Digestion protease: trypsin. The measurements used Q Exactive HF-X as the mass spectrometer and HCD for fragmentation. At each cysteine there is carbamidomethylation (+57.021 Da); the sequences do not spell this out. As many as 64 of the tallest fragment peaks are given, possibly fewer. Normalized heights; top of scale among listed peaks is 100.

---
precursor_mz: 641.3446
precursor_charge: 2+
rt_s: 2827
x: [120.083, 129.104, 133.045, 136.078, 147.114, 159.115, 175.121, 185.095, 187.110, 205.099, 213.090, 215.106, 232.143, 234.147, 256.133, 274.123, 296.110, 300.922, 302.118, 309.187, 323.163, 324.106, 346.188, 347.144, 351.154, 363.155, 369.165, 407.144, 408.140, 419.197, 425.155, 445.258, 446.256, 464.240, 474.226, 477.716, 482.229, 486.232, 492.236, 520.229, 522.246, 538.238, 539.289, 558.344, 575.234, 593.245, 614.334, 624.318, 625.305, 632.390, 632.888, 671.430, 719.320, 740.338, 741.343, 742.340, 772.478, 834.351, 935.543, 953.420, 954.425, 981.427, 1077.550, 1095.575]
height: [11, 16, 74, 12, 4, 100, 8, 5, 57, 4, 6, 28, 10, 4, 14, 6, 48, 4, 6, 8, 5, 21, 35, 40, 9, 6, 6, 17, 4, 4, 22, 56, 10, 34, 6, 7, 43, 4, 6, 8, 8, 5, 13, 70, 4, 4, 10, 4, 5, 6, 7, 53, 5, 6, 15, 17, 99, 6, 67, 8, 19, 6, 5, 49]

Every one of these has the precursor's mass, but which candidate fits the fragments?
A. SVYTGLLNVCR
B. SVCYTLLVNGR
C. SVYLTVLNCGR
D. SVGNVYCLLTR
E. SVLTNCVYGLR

Option B. Matched b and y ions per candidate: 3 for A, 11 for B, 4 for C, 3 for D and 3 for E.

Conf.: confident, 99%
Ion assignments: 133.045 (immonium C(cam)), 136.078 (immonium Y), 159.115 (a2), 175.121 (y1), 187.110 (b2), 232.143 (y2), 296.110 (internal CY-CO), 324.106 (internal CY), 346.188 (y3), 347.144 (b3), 407.144 (internal CYT-H2O), 425.155 (internal CYT), 445.258 (y4), 538.238 (internal CYTL), 539.289 (y9-H2O^2), 558.344 (y5), 593.245 (b5-H2O), 671.430 (y6), 772.478 (y7), 935.543 (y8), 1095.575 (y9)